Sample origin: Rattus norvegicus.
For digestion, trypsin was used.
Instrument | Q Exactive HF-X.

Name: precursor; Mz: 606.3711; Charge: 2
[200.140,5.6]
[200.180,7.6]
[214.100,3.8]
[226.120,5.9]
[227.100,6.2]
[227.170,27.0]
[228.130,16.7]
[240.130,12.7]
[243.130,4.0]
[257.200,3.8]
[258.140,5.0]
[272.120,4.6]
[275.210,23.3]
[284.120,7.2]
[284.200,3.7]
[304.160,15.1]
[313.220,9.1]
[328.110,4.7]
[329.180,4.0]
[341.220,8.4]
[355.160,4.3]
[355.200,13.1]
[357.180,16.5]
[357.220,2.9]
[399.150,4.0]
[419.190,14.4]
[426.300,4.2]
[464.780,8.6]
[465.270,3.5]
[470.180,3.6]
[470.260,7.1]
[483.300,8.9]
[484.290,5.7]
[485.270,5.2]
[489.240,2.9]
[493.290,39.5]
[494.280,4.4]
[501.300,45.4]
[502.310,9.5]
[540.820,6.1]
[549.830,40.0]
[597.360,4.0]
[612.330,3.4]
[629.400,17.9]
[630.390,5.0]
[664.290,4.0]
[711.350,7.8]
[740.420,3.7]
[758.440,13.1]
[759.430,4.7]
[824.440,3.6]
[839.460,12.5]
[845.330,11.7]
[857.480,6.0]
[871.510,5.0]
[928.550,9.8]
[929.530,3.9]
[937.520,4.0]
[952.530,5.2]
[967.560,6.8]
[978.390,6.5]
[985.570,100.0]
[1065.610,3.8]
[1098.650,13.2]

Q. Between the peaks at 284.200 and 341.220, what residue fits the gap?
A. A gap of 57.020 fits glycine (G), residue mass 57.021.

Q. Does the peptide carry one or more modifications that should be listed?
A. The answer is no.

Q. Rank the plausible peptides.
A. ILGGLEKPEKK
Estimated confidence: secure

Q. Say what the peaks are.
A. y9 985.57, y4 501.30, y10^2 549.83, y9^2 493.29, y2 275.21, y5 629.40, int GGLE 357.18, y10 1098.65, y6 758.44, int EKP 355.20, y8 928.55, y4-H2O 483.30, y8^2 464.78, b4 341.22, y9-H2O 967.56, y10-H2O^2 540.82, y9-H2O^2 484.29, y7 871.51, b9 937.52, prec-H2O^2 597.36, y2-H2O 257.20, b10 1065.61, y6-H2O 740.42, b3 284.20

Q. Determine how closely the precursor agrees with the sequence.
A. We calculate m/z 606.3715, so the error is -0.7 ppm.